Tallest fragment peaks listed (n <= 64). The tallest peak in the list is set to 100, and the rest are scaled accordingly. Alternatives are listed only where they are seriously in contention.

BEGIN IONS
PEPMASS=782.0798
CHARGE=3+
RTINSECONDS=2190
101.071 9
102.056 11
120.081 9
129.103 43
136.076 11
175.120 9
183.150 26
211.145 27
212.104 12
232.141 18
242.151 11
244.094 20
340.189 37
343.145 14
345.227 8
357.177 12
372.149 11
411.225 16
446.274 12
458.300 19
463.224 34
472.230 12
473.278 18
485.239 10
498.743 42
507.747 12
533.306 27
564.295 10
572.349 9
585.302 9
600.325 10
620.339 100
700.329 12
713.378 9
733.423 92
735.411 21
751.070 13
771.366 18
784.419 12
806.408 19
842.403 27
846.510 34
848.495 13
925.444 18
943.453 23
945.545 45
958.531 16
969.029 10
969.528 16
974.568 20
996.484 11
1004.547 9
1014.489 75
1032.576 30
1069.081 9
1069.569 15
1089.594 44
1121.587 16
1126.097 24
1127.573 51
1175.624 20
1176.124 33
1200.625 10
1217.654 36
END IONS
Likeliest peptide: KGGEGGVDAATAIQDQLISSTLGR (secure, 99%)
PTMs: none
Elemental formula: C97H166N30O37
Intensity explained: 61%
Backbone bonds with an ion: 17 of 23
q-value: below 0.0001
Order not shown by the fragments: K1-V7
Assigned peaks: imm(Q) (101.071), imm(E) (102.056), y1 (175.120), y2 (232.141), int IQ (242.151), int QD (244.094), y3 (345.227), int IQD (357.177), y4 (446.274), b11-H2O 2+ (463.224), b11 2+ (472.230), int IQDQ (485.239), b12-H2O 2+ (498.743), b12 2+ (507.747), y5 (533.306), b13 2+ (564.295), b7 (585.302), y11-H2O 2+ (600.325), y6 (620.339), b8 (700.329), y7 (733.423), b9 (771.366), b17 2+ (806.408), b10 (842.403), y8 (846.510), b11-H2O (925.444), b11 (943.453), y9 (974.568), b12-H2O (996.484), b12 (1014.489), y10 (1089.594), b13 (1127.573), y11-NH3 (1200.625), y11 (1217.654)
Probable second peptide in the scan: VKYEDKISLYDAKGNLVAENVPLEAISPLYNPTIK/5 at m/z 781.83, with y4 (458.300), y6 (735.411), y7 (848.495), y8 (945.545), y9 (1032.576)

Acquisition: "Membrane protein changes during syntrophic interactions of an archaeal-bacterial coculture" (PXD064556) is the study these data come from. The study covers Nitratidesulfovibrio vulgaris str. Hildenborough and Methanococcus maripaludis S2. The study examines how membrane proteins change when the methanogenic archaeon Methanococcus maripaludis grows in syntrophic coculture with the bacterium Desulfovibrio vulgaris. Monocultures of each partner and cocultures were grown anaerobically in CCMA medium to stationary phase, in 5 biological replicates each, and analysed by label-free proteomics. Recorded for this sample: material: whole cells; medium: CCMA medium, anaerobic, 37 °C; time: stationary phase. The digestion used trypsin. Precursors were fragmented using HCD; instrument: Orbitrap Exploris 480.